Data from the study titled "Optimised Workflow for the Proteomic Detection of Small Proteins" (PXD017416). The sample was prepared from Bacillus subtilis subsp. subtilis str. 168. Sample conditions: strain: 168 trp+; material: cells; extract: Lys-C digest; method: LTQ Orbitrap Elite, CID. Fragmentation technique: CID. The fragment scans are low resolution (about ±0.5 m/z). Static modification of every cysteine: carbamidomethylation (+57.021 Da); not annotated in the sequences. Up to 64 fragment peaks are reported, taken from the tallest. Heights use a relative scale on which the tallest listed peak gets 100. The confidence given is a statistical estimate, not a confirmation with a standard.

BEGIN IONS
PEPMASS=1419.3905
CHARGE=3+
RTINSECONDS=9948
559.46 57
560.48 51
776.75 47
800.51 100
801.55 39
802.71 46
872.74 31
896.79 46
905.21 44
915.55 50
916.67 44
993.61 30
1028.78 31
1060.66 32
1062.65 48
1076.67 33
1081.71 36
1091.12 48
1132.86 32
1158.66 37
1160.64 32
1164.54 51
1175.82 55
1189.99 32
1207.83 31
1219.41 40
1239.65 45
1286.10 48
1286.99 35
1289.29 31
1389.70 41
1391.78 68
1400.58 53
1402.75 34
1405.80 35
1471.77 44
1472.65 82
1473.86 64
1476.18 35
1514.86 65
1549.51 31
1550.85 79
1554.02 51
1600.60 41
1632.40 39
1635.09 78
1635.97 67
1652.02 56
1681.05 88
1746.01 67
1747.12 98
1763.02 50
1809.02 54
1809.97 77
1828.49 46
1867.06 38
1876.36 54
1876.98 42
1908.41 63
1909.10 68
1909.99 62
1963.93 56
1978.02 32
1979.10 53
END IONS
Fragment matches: none made
Candidates, best first: no reliable match
Neutral mass: 4255.150 Da